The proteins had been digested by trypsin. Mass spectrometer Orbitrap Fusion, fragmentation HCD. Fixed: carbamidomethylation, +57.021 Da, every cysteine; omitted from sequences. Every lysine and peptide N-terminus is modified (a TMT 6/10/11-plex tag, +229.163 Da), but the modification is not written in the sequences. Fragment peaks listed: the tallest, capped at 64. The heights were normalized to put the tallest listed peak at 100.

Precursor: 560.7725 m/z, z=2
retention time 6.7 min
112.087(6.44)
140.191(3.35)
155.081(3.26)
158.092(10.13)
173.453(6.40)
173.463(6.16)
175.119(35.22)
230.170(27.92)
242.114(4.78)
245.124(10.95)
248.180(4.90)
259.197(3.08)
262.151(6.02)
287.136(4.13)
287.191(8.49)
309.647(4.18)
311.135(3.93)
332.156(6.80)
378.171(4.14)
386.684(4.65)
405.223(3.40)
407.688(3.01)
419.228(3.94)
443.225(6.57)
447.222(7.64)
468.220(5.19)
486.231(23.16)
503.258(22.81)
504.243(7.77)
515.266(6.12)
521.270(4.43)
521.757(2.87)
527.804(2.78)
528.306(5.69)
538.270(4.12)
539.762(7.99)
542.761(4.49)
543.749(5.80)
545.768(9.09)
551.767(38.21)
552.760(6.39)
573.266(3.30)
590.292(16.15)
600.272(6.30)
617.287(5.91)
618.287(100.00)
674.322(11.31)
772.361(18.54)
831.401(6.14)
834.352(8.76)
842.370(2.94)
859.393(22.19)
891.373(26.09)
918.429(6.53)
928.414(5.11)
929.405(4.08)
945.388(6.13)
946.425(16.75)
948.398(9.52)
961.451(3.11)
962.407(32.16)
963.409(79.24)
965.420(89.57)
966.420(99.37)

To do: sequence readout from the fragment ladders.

With m/z 560.7725 and charge 2+, the precursor has a neutral mass of 1119.530 Da.

From a start of water plus a proton (19.018), the y ions read from the C-terminal end:
y1 175.119: +156.101 = R
y2 262.151: +87.032 = S
y ion 503.258: +241.107 = unidentified residues
y ion 674.322: +171.064 = a gap consistent with G + N
y ion 834.352: +160.030 = C(+57.02)
From the last y ion to the whole peptide (MH+): 286.19 = G with the terminal +229.16

From the N-terminus, the b series, with one proton (1.007) as its origin:
b1 287.191: +286.184 = G with the terminal +229.16
b2 447.222: +160.031 = C(+57.02)
b3 504.243: +57.021 = G
b4 618.287: +114.044 = N
b6 772.361: +154.074 = a gap consistent with G + P
b7 859.393: +87.032 = S
b8 946.425: +87.032 = S
The last b ion falls 156.10 short of MH+ minus water, which corresponds to R

Result: GCGN[gap 154.074]SSR, incomplete where a mass is shown.

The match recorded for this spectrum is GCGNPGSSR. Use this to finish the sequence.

154.074: PG, 154.074 by calculation
The whole peptide comes to 1119.529 Da, against 1119.530 measured.

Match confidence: 0.99
Marked peaks:
ion	m/z
imm. R-17	112.087
internal PG	155.081
y1-17	158.092
y1	175.119
cleaved tag	230.170
internal PGS	242.114
y2-17	245.124
a1	259.197
y2	262.151
b1	287.191
y3-17	332.156
a2	419.228
b2	447.222
b3-18	486.231
y5	503.258
b3	504.243
prec-18^2	551.767
a4	590.292
b4-18	600.272
b4	618.287
y7	674.322
b6	772.361
a7	831.401
y8	834.352
b7-17	842.370
b7	859.393
a8	918.429
b8-18	928.414
b8-17	929.405
b8	946.425